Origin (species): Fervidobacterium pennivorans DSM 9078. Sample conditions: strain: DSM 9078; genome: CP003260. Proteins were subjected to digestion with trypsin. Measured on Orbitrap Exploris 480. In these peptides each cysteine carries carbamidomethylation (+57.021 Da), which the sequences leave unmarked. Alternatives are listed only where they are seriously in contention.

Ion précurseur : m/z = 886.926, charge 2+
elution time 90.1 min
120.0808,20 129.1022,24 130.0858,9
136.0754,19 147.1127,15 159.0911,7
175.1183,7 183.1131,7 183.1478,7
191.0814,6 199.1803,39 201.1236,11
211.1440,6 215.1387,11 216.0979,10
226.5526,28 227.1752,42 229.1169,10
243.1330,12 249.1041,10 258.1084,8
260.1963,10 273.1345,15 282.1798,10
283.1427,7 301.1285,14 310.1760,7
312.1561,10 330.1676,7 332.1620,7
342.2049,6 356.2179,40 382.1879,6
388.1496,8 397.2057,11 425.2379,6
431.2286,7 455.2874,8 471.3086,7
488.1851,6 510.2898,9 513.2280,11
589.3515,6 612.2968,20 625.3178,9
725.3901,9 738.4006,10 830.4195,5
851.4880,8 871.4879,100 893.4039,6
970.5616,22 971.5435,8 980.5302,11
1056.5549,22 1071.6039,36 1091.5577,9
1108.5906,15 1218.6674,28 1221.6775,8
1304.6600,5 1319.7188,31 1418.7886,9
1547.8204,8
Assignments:
ion	m/z
y1	147.1127
y2	310.1760
y3	397.2057
y4	510.2898
y5	625.3178
y6	738.4006
y7	851.4880
y8	980.5302
y9	1108.5906
y10	1221.6775
b3	258.1084
y1-H2O	129.1022
y1-NH3	130.0858
y9-NH3	1091.5577
immonium Y	136.0754
What it could be: {"AADM[Oxidation]M[Oxidation]IQELLDLSYK": "99%"}
Mods: oxidation on M4 and oxidation on M5
Chemical formula: C76H125N17O27S2
Matched intensity: 19%
Backbone bonds with an ion: 11 of 14
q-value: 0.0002
From protein: HD superfamily phosphohydrolase (Ferpe_1463, H9UDD9)
Neutral mass: 1771.837 Da
Residues the ladder does not order: A1-D3
Probably mixed in: LIEVTFTVPNATEVIK (2+, m/z 887.50): b2 227.1752, y2 260.1963, b3 356.2179, b4 455.2874, y5 589.3515, y8 871.4879, y9 970.5616, y10 1071.6039, y11 1218.6674, y12 1319.7188, y13 1418.7886